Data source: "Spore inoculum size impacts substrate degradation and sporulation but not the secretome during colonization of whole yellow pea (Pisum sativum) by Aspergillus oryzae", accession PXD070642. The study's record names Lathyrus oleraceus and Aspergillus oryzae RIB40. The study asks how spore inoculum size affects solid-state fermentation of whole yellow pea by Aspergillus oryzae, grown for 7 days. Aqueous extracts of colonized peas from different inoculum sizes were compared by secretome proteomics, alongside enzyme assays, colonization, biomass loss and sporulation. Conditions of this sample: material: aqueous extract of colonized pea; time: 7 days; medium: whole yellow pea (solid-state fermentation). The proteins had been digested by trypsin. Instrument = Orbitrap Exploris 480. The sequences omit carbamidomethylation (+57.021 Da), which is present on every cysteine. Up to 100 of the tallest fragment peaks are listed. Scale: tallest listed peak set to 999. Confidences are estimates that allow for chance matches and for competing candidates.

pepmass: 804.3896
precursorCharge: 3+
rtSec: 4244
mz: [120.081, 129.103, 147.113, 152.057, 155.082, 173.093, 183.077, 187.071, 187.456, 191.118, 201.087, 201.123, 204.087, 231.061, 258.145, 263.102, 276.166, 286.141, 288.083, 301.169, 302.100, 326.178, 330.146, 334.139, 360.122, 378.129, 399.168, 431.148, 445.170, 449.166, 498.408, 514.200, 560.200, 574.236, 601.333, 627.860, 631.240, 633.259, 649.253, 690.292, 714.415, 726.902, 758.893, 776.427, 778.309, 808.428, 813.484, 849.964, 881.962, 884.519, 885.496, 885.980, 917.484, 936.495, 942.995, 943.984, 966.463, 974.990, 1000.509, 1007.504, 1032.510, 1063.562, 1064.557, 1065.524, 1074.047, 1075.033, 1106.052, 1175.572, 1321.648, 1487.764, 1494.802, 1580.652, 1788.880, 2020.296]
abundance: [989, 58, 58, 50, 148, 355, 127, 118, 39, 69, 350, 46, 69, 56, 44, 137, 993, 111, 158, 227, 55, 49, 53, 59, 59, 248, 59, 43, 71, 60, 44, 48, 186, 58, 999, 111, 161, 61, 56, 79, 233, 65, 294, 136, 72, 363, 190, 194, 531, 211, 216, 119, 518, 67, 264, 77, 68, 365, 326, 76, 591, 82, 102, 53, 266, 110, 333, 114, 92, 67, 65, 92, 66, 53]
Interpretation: EAFDDAFVM(ox)DRDVAVIPLDTR
Confidence: 99%
Mods: oxidation on M9
Theoretical neutral mass: 2410.1475 Da
Intensity explained: 79%
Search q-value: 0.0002
Source protein: DNA, SC020 (AO090020000042, Q2U576)
Protein positions: 216-236
Species: Aspergillus oryzae
Stretches of unproven order: E1-A2, M9-D10, R11-V13, P17-D19, T20-R21
Fragment assignments: imm F 120.081; a2+ 173.093; b2-H2O+ 183.077; int DA 187.071; b2+ 201.087; int DD 231.061; int FD 263.102; y2+ 276.166; int DVA 286.141; y5++ 301.169; int DDA 302.100; b3-H2O+ 330.146; int AFD 334.139; int FDD 378.129; b4-H2O+ 445.170; int AFDD 449.166; b5-H2O+ 560.200; y5+ 601.333; y11++ 627.860; b6-H2O+ 631.240; b6+ 649.253; y6+ 714.415; y13++ 758.893; y14-CH4SO++ 776.427; b7-H2O+ 778.309; y14++ 808.428; y7+ 813.484; y15-CH4SO++ 849.964; y15++ 881.962; y8+ 884.519; y16++ 917.484; y17-CH4SO++ 942.995; y17++ 974.990; y18-CH4SO++ 1000.509; y18++ 1032.510; y19-CH4SO++ 1074.047; y19++ 1106.052